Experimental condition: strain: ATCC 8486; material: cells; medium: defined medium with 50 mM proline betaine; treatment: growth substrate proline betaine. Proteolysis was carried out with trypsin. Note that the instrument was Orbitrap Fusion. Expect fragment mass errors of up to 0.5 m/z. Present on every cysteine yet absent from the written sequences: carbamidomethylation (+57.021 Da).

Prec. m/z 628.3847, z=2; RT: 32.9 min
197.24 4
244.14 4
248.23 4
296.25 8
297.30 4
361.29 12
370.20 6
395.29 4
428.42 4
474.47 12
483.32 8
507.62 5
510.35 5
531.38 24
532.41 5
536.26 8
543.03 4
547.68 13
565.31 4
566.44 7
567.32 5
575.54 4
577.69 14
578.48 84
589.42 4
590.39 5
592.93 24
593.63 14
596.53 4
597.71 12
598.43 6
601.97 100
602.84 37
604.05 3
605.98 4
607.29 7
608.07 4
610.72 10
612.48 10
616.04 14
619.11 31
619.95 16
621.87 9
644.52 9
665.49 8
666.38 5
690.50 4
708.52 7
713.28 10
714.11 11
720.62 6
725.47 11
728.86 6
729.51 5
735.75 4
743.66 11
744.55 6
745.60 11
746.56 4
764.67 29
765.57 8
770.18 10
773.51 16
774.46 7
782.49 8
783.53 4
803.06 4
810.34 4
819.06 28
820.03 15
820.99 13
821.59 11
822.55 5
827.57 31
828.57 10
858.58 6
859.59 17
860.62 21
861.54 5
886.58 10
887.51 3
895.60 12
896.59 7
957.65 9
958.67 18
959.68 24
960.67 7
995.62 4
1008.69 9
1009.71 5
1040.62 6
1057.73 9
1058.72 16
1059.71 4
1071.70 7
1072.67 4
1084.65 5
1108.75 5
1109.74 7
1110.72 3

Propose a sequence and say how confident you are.
ALNALELGILTK - 99%

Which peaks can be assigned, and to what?
248.23 is y_2 | 361.29 is y_3 | 370.20 is b_4 | 474.47 is y_4 | 483.32 is b_5 | 531.38 is y_5 | 532.41 is y_5 isotope | 592.93 is y_11^2+ | 612.48 is b_6 | 619.11 is p-18^2+ | 644.52 is y_6 | 708.52 is b_7-17 | 725.47 is b_7 | 773.51 is y_7 | 774.46 is y_7 isotope | 782.49 is b_8 | 783.53 is b_8 isotope | 886.58 is y_8 | 887.51 is y_8 isotope | 895.60 is b_9 | 896.59 is b_9 isotope | 957.65 is y_9 | 1008.69 is b_10 | 1009.71 is b_10 isotope | 1071.70 is y_10 | 1072.67 is y_10 isotope | 1109.74 is b_11 | 1110.72 is b_11 isotope

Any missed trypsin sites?
Zero missed sites.

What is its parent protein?
Replication-associated recombination protein A (rarA, A0A6N3AAD8), residues 216 to 227; number of other genes with the same peptide: 2.

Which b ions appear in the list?
b4, b5, b6, b7, b8, b9, b10 and b11.